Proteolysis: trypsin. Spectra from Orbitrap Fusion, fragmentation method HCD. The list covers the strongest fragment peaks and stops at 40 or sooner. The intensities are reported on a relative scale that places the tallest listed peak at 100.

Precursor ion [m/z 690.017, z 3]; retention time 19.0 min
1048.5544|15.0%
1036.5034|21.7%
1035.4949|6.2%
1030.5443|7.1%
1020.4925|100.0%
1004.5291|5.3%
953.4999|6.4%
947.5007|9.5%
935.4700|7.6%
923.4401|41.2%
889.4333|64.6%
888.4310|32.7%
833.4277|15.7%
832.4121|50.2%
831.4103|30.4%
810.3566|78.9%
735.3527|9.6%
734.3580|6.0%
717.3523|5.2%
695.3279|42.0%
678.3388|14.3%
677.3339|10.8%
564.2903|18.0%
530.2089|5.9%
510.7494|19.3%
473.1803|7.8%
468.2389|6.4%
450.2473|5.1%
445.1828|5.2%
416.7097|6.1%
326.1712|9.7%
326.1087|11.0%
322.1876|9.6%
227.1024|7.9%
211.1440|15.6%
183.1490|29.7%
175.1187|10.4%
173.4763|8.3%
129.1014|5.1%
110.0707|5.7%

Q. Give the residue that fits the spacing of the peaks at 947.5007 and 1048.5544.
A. Gap: 101.0537 | Match: threonine (T) | Residue mass: 101.0477

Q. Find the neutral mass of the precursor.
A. 2067.029 Da [(m/z − 1.00728) × 3].

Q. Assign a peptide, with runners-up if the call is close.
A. LPVHK[+114.0429]SGNTPLDMNQFR
Confidence: 0.99

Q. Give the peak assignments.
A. 1020.49 = y8+ | 810.36 = y6+ | 695.33 = y5+ | 923.44 = y7+ | 183.15 = a2+ | 510.75 = y8++ | 564.29 = y4+ | 211.14 = b2+ | 1048.55 = b9+ | 175.12 = y1+ | 326.17 = internal PLD | 322.19 = y2+ | 947.50 = b8+ | 1030.54 = b9-H2O+ | 110.07 = immonium H | 450.25 = y3+
Further peaks fit a co-eluting peptide: GGGGNFGPGPGSNFR/2 at m/z 689.32, with 677.33 = y6+ | 734.36 = y7+ | 831.41 = y8+ | 888.43 = y9+ | 1035.49 = y10+